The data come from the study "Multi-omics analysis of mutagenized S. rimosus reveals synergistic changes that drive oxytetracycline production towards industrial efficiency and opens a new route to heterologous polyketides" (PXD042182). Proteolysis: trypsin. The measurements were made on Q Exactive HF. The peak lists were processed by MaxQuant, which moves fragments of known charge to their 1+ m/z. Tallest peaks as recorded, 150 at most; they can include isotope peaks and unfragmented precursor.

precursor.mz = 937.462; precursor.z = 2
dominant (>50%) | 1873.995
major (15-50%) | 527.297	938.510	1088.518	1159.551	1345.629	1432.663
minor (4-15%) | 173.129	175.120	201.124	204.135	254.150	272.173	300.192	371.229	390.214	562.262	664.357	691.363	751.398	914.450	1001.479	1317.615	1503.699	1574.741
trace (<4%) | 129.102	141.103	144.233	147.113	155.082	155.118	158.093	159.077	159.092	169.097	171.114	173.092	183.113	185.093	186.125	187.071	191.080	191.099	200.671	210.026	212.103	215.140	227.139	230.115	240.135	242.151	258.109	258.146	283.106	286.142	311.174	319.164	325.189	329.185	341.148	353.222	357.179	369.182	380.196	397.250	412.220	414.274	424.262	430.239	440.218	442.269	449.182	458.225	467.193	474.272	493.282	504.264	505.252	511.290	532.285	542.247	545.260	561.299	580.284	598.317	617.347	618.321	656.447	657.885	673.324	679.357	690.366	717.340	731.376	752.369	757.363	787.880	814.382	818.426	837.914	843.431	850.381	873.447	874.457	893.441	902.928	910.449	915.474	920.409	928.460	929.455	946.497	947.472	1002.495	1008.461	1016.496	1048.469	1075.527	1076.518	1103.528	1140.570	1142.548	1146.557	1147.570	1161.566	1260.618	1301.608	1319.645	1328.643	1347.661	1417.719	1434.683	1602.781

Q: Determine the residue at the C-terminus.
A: R, arginine.

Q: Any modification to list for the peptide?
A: No modifications to list.

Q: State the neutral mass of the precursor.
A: It comes to 1872.909 Da, via (m/z − 1.00728) × 2.

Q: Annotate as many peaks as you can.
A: 1159.551 (y11), 527.297 (y5), 1088.518 (y10), 1432.663 (y13), 1345.629 (y12), 201.124 (b2), 300.192 (b3), 1503.699 (y14), 1574.741 (y15), 173.129 (a2), 175.120 (y1), 371.229 (b4), 1001.479 (y9), 272.173 (y2), 664.357 (y6), 914.450 (y8), 751.398 (y7), 580.284 (y11²⁺), 329.185 (VAAS internal), 1602.781 (b16), 511.290 (b6-H2O), 353.222 (b4-H2O), 171.114 (VA internal), 242.151 (VAA internal), 442.269 (b5), 430.239 (y4), 414.274 (a5), 230.115 (AAS internal), 159.092 (Imm-W), 183.113 (b2-H2O), 928.460 (parent-H2O²⁺), 787.880 (y15²⁺), 873.447 (b9), 159.077 (AS internal), 185.093 (PS internal), 169.097 (AP internal), 757.363 (b15-H2O²⁺), 424.262 (b5-H2O), 673.324 (y12²⁺), 212.103 (AAS-H2O internal), 141.103 (AP-CO internal), 158.093 (y1-NH3)

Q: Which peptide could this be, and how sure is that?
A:
1) SIVAASWASSYSHPSAPR, 99%